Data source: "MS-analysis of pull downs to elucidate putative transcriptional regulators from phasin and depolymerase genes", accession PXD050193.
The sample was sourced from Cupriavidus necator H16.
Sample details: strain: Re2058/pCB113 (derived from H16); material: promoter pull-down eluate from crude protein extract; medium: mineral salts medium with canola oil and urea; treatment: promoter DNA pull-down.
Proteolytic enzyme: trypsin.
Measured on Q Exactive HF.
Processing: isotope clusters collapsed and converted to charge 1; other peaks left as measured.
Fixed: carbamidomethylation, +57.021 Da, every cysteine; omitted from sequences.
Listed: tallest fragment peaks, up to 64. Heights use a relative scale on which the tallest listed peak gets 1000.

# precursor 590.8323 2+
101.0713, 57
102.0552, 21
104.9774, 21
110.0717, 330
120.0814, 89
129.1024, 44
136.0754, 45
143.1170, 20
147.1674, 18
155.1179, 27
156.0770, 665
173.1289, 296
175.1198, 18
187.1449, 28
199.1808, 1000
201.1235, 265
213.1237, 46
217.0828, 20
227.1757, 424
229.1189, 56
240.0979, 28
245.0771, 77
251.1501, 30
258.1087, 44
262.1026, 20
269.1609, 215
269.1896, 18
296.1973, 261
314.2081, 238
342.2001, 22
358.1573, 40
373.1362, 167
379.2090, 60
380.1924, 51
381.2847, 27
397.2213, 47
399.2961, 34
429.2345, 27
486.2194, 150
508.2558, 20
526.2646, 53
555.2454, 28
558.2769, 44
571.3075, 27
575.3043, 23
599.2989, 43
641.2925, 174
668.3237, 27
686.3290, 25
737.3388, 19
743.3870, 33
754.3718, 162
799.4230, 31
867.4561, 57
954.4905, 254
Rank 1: ILSLIDEQLH (moderate) or ILSLLDEQLH (very weak)
I/L variants: identical fragment masses.
Identified fragments (top candidate): 156.08 = y1, 269.16 = y2, 397.22 = y3, 526.26 = y4, 641.29 = y5, 754.37 = y6, 867.46 = y7, 954.49 = y8, 227.18 = b2, 314.21 = b3, 251.15 = y2-H2O, 379.21 = y3-H2O, 380.19 = y3-NH3, 508.26 = y4-H2O, 737.34 = y6-NH3, 296.20 = b3-H2O, 199.18 = a2, 173.13 = int LS-CO, 201.12 = int LS, 217.08 = int DE-CO, 229.12 = int ID, 240.10 = int EQ-H2O, 245.08 = int DE, 258.11 = int EQ, 342.20 = int LID, 373.14 = int DEQ, 429.23 = int SLID, 486.22 = int IDEQ, 101.07 = immonium Q, 102.06 = immonium E, 110.07 = immonium H